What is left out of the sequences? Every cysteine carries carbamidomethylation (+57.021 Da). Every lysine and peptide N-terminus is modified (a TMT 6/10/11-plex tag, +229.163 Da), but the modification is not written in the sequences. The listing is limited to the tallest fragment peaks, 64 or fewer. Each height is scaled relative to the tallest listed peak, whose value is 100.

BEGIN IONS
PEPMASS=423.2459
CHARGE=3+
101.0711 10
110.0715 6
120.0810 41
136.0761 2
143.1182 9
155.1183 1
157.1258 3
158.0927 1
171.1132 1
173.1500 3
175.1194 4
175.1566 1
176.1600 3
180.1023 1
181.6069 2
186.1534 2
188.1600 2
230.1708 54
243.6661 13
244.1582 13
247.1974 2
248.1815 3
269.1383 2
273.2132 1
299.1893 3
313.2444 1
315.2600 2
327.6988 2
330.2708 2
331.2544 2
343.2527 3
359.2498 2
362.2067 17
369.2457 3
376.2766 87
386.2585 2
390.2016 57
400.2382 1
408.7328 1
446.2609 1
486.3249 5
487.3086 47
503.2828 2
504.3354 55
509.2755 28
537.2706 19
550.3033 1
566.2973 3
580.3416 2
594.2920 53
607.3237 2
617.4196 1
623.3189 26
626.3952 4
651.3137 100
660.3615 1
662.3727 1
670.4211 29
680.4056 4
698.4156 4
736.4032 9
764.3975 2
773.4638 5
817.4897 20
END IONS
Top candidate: CFGGLQK 99%
Modified residues: only the fixed ones | Chemical formula: C51[13C]8H96N12[15N]2O14S | Theoretical neutral mass: 1266.7160 Da | Error: -0.1 ppm | Bond coverage: 6 of 6 | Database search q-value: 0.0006 | Protein: S-formylglutathione hydrolase (ESD, P10768) | Residues: 11-17 | Organism: Homo sapiens | Residues whose order the peaks leave open: none
Annotated peaks:
- 376.2766: y1
- 504.3354: y2
- 617.4196: y3
- 390.2016: b1
- 537.2706: b2
- 594.2920: b3
- 651.3137: b4
- 764.3975: b5
- 359.2498: y1-NH3
- 486.3249: y2-H2O
- 487.3086: y2-NH3
- 244.1582: y2-NH3++
- 362.2067: a1
- 509.2755: a2
- 566.2973: a3
- 623.3189: a4
- 736.4032: a5
- 143.1182: internal GL-CO
- 171.1132: internal GL
- 101.0711: imm(Q)
- 120.0810: imm(F)
- 230.1708: tag ion

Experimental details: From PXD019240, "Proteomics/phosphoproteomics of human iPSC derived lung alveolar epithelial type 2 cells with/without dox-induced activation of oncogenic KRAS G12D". The sample comes from Homo sapiens. The sample: strain: iPSC line with NKX2-1 GFP and SFTPC tdTomato reporters; material: iPSC-derived alveolar epithelial type 2 cells; genotype: doxycycline-inducible KRAS G12D in AAVS1; extract: whole proteome; tmt mix: doxycycline vs vehicle. enzyme=trypsin. The measurements were made on Q Exactive HF-X. Fragments with a clear isotope pattern were recalculated as singly charged ions.